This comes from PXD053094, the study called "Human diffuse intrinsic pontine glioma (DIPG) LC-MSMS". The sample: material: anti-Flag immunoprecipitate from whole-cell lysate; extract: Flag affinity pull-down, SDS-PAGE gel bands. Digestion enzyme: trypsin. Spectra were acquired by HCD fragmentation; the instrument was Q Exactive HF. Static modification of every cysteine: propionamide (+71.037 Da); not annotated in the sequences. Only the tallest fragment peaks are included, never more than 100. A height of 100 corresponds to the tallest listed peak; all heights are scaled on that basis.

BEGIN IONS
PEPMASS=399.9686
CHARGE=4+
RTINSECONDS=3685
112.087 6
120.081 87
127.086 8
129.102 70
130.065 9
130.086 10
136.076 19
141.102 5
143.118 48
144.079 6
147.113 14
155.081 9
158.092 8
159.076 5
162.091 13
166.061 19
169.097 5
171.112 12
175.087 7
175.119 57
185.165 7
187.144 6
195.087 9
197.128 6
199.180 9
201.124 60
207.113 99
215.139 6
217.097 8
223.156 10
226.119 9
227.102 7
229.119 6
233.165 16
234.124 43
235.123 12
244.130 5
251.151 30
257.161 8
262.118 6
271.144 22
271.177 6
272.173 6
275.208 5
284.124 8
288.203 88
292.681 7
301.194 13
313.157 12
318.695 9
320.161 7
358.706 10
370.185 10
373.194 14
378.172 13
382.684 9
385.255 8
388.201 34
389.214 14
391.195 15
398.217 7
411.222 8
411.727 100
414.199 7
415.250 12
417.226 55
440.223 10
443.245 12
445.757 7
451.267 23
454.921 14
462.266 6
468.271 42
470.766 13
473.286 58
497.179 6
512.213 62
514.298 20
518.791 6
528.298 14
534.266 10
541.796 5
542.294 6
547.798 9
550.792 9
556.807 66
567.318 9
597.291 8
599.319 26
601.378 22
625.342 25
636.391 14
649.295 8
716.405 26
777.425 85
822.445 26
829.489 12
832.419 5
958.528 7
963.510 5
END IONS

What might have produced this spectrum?
* SFLHGPELDKGQLR - 99%

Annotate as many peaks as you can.
207.113 a_2, 288.203 y_2, 120.081 imm F, 556.807 y_10^2, 473.286 y_4, 175.119 y_1, 417.226 y_11^3, 234.124 b_4-18^2, 716.405 y_6, 625.342 y_11^2, 601.378 y_5, 454.921 y_12^3, 528.298 y_9^2, 470.766 y_8-18^2, 301.194 y_5^2, 415.250 y_7^2, 829.489 y_7, 358.706 y_6^2, 547.798 y_10-18^2, 217.097 b_2-18, 284.124 int. GPE, 158.092 y_1-17, 398.217 int. FLH, 292.681 y_5-17^2, 958.528 y_8, 112.087 imm R-17, 271.177 y_2-17